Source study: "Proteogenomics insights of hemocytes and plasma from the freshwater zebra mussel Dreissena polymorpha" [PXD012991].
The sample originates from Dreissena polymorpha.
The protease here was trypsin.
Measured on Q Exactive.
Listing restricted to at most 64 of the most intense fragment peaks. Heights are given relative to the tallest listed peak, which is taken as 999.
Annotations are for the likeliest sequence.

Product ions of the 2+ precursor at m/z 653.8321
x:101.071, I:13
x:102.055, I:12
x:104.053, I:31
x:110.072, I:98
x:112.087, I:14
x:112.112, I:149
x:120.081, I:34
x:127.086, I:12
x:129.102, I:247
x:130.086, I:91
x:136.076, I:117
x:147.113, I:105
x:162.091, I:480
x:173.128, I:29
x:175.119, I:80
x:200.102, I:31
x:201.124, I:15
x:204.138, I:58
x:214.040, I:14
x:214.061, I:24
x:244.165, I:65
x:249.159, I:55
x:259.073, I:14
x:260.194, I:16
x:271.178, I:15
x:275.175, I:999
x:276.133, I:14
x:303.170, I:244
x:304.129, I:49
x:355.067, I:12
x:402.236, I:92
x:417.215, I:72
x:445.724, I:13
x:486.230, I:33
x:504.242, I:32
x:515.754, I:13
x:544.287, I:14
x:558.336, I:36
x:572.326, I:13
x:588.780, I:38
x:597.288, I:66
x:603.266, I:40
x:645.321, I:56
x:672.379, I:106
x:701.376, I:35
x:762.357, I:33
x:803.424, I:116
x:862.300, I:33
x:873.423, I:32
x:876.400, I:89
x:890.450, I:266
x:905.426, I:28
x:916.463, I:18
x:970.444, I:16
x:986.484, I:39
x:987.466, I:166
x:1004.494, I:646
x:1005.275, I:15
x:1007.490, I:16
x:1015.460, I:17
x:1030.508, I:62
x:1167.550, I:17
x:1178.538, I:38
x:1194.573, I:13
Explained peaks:
imm. M 104.053
imm. R-NH3 112.087
a1 112.112
y1-H2O 129.102
y1-NH3 130.086
imm. Y 136.076
y1 147.113
a2 275.175
b2 303.170
y4 402.236
b3 417.215
y8++ 445.724
b4-H2O 486.230
b4 504.242
y5 558.336
precursor-NH3++ 645.321
y6 672.379
y7 803.424
y8-NH3 873.423
y8 890.450
b7 905.426
y9-H2O 986.484
y9-NH3 987.466
y9 1004.494
y10 1167.550
Best match: [+26.0157]-LYNSMNRPGTK
Probability: 0.50
Alternative assignments: something else 0.50